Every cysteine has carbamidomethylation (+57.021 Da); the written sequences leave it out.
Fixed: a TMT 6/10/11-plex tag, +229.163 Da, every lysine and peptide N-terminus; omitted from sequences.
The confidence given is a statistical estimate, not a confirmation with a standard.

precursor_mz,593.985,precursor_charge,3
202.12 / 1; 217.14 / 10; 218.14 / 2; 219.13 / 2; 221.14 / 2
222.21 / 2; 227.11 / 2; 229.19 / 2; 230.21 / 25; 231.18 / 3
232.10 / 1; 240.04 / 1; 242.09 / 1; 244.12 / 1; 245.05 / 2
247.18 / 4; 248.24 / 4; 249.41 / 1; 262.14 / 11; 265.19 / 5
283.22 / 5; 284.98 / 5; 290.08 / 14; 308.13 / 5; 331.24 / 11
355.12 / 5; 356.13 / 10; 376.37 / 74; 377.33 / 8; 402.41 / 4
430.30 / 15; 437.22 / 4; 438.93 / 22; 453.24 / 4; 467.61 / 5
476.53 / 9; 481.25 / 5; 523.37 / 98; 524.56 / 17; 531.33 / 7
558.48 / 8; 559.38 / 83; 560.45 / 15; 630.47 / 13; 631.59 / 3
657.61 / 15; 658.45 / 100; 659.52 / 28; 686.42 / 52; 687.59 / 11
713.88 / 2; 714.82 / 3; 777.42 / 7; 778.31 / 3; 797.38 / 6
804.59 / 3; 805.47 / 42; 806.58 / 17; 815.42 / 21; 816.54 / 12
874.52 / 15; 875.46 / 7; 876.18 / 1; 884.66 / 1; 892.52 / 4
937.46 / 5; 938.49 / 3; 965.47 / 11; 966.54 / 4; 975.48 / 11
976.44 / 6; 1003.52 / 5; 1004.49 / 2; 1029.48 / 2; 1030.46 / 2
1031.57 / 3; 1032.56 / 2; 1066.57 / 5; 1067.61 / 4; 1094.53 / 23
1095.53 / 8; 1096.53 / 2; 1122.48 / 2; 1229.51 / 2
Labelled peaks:
ion	m/z
y1	376.37
y2	523.37
y2^2	262.14
y3	686.42
y4	815.42
y5	975.48
b1	331.24
b2	430.30
b3	559.38
b4	658.45
b5	805.47
b6	965.47
b7	1094.53
y4-H2O	797.38
a3	531.33
a4	630.47
y1 isotope	377.33
y2 isotope	524.56
b3 isotope	560.45
b4 isotope	659.52
y3 isotope	687.59
b5 isotope	806.58
y4 isotope	816.54
b6 isotope	966.54
y5 isotope	976.44
b7 isotope	1095.53
Ranking:
1. TVEVFCEYFK: 99%
Modifications: only the fixed ones
Chemical formula: C78[13C]8H128N14[15N]2O22S
Source protein: AP-1 complex subunit mu-2 (Ap1m2, Q9WVP1)
Taxon: Mus musculus
Neutral mass: 1778.933 Da

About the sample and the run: Sample species: Mus musculus. The peptides come from proteins digested with trypsin. Spectra were acquired on Orbitrap Eclipse. Fragment tolerance: 0.5 m/z.